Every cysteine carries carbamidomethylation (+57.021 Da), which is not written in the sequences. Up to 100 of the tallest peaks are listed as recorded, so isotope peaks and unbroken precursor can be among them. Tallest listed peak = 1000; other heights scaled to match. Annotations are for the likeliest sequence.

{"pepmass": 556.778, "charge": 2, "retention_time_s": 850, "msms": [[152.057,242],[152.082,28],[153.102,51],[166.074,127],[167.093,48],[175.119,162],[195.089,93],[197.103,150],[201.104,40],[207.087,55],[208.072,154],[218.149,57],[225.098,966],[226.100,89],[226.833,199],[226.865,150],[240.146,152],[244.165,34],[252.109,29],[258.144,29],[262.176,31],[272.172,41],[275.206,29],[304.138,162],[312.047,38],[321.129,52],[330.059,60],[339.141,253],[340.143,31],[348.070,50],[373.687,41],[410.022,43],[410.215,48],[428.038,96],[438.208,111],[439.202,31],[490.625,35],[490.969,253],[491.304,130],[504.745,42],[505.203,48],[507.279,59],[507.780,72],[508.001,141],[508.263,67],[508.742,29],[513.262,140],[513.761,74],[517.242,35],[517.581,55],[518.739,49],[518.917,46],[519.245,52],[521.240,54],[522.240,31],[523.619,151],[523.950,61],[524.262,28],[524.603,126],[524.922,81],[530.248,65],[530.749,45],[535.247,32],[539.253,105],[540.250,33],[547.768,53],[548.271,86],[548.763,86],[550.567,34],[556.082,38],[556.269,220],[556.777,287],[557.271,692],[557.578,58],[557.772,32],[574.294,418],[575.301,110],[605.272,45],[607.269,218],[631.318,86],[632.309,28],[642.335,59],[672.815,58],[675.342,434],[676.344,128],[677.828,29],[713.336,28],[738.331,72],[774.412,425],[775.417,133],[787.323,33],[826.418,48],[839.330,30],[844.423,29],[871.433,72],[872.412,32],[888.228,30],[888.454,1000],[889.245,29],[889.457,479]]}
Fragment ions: 175.119 is y1 | 197.103 is a2 | 207.087 is b2-H2O | 225.098 is b2 | 226.100 is b2+i | 252.109 is int HN | 321.129 is b3-H2O | 339.141 is b3 | 340.143 is b3+i | 410.215 is a4 | 438.208 is b4 | 504.745 is y9-NH3²⁺ | 513.262 is y9²⁺ | 513.761 is y9²⁺+i | 539.253 is b5 | 547.768 is prec-H2O²⁺ | 556.777 is prec²⁺ | 574.294 is y5 | 575.301 is y5+i | 675.342 is y6 | 676.344 is y6+i | 774.412 is y7 | 775.417 is y7+i | 871.433 is y8-NH3 | 888.454 is y8 | 889.457 is y8+i
Suggested sequence: SHNVTPNTSR (confidence 0.99)
Modified residues: none | Monoisotopic mass: 1111.5370 Da | Backbone bonds with an ion: 6 of 9 | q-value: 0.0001 | Source protein: Low-affinity putrescine importer PlaP (plaP, P0AA48) | Location: 2-11 | Taxon: Escherichia coli

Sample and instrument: The biological source of the sample is Escherichia coli. Cells were lysed in guanidinium buffer, proteins precipitated on filter plates and digested with trypsin, and phosphopeptides enriched with Fe-NTA beads. The sample: material: cells. Digested with trypsin. Fragmentation used: HCD.